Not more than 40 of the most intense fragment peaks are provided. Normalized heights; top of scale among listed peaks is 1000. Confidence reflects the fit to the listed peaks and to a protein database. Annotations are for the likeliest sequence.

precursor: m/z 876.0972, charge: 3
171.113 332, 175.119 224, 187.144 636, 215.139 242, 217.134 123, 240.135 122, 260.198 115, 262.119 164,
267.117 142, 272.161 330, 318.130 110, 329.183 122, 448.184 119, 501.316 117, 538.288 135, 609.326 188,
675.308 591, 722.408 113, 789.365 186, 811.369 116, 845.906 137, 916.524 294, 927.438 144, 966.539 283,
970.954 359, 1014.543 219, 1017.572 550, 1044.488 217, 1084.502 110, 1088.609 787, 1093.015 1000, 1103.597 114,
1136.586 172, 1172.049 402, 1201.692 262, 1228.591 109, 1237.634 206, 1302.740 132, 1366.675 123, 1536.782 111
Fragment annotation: 175.119 is y1 +R; 675.308 is y11²⁺; 789.365 is y13²⁺ +LD; 845.906 is y14²⁺ +I; 927.438 is y15²⁺ +Y; 970.954 is y16²⁺ +S; 1044.488 is y17²⁺ +F; 1093.015 is y18²⁺ +P; 1172.049 is y20²⁺ +GT; 1228.591 is y21²⁺ +I; 171.113 is b2 +VA; 1084.502 is y18-NH3²⁺; 272.161 is internal IGT
Assignment: VAIGTPFSYILDNC[Carbamidomethyl]GINREEMAR
Estimated probability: 90%
Modifications: carbamidomethylation on C14 | Molecular formula: C113H180N32O36S2 | Matched intensity: 42% | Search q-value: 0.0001 | Source protein: Ion-translocating oxidoreductase complex subunit C (rnfC, D5RF80) | Measured neutral mass: 2625.270 Da
Probable second peptide in the scan: FGGADTLATSNTIAAAIR [z=2] - 262.119 is b3; 448.184 is b5; 501.316 is y5; 916.524 is y9; 1017.572 is y10; 1088.609 is y11; 1201.692 is y12; 1302.740 is y13

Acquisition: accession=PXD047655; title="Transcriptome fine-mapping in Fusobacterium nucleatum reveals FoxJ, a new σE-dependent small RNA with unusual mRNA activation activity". In terms of species, the sample is from Fusobacterium nucleatum subsp. nucleatum ATCC 23726. Sample details: strain: ATCC 23726; material: cells; genome: NZ_CP028109.1. The digesting enzyme was trypsin. Mass spectrometer Orbitrap Fusion, fragmentation HCD.